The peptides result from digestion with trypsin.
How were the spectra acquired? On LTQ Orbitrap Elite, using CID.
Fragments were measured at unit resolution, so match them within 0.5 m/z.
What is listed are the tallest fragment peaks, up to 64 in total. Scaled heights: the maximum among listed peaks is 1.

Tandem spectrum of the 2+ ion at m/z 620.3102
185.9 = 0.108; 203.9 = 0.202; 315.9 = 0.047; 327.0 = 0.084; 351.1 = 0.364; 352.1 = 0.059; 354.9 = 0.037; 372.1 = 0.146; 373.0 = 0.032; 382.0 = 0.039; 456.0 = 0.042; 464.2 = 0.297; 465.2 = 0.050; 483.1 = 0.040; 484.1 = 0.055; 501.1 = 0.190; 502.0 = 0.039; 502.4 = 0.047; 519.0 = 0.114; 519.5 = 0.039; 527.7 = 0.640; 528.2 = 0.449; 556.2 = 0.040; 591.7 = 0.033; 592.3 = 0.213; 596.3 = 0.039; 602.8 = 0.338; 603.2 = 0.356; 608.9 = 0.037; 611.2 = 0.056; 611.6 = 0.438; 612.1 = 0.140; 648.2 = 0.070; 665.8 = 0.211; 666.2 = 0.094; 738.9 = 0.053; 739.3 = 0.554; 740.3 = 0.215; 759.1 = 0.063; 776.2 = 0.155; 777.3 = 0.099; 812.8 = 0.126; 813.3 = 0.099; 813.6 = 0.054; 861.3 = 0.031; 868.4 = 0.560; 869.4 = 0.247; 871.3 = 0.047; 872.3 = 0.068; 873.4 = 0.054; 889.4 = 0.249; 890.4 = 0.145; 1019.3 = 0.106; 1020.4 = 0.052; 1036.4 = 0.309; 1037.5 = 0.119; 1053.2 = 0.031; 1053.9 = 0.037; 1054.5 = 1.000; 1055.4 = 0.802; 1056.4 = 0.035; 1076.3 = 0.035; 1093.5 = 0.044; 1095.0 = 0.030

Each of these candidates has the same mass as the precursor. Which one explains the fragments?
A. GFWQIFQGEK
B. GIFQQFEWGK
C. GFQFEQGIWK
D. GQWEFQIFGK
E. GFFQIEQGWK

D, GQWEFQIFGK. Matches among the b and y ions: 3 for A, 6 for B, 4 for C, 17 for D and 3 for E.

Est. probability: 0.99
Annotation: 203.9: y2, 351.1: y3, 464.2: y4, 592.3: y5, 739.3: y6, 868.4: y7, 1054.5: y8, 527.7: y8 2+, 591.7: y9 2+, 185.9: b2, 372.1: b3, 501.1: b4, 648.2: b5, 776.2: b6, 889.4: b7, 1036.4: b8, 1093.5: b9, 354.9: b3-NH3, 483.1: b4-H2O, 484.1: b4-NH3, 759.1: b6-NH3, 871.3: b7-H2O, 872.3: b7-NH3, 1019.3: b8-NH3, 861.3: a7, 611.6: prec-H2O 2+, 352.1: y3 isotope, 373.0: b3 isotope, 465.2: y4 isotope, 502.0: b4 isotope, 740.3: y6 isotope, 777.3: b6 isotope, 869.4: y7 isotope, 890.4: b7 isotope, 1020.4: b8-NH3 isotope, 1055.4: y8 isotope